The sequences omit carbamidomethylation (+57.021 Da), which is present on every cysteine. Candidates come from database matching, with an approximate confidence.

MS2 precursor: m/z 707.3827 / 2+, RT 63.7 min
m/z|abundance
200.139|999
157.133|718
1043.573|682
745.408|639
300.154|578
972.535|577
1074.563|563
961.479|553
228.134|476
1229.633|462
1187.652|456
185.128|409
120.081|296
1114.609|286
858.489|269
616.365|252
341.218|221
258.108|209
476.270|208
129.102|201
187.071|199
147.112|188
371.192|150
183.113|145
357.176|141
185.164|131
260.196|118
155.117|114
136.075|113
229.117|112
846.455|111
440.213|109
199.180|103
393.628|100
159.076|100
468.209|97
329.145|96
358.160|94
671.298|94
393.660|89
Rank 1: ALDAANIENELLK (high)
Formula: C61H104N16O22
Monoisotopic mass: 1412.7511 Da
Explained intensity: 68%
Cleavages seen: 9 of 12
Species: Schistosoma mansoni
Identified fragments: 147.112 y1, 260.196 y2, 616.365 y5, 745.408 y6, 858.489 y7, 972.535 y8, 1043.573 y9, 1114.609 y10, 1229.633 y11, 185.128 b2, 300.154 b3, 371.192 b4, 129.102 y1-H2O, 157.133 a2, 159.076 int. DA-CO, 187.071 int. DA, 200.139 int. NI-CO, 228.134 int. NI, 229.117 int. LD, 258.108 int. DAA, 357.176 int. NIE

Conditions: Sample origin: Schistosoma mansoni. Sample conditions: material: esophageal fragment of adult worm; time: adult, 45 days after mouse infection. Enzyme used for proteolysis: trypsin. Tandem mass spectra were obtained on Q Exactive HF.